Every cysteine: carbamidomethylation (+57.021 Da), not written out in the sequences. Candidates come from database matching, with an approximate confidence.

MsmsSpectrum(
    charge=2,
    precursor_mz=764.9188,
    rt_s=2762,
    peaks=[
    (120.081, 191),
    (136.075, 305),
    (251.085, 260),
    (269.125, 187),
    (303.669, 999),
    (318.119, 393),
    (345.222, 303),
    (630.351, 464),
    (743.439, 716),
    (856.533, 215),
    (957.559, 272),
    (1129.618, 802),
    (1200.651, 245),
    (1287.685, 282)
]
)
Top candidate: AGLSAGDTLIAVDGLR
ID confidence: very strong, 99%
Runners-up: none
PTMs: none; Share of listed intensity explained: 59%; Bond coverage: 8 of 15; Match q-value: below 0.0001; Order not shown by the fragments: A1-L3, G6-D7, A11-D13, G14-R16
Matched peaks: 345.222: y3, 630.351: y6, 743.439: y7, 856.533: y8, 957.559: y9, 1129.618: y11, 1200.651: y12, 1287.685: y13

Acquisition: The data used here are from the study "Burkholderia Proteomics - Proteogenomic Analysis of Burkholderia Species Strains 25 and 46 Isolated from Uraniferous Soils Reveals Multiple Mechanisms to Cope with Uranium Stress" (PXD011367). Biological source: Burkholderia sp. H5.7(2011). Experimental condition: strain: SRS-46; genome: SAMN08567954; material: cells; treatment: uranyl nitrate; dose: 1000 µM uranium; time: 1 day; medium: 4 M medium with 0.04% yeast extract. Digestion enzyme: trypsin. Spectrometer: Q Exactive.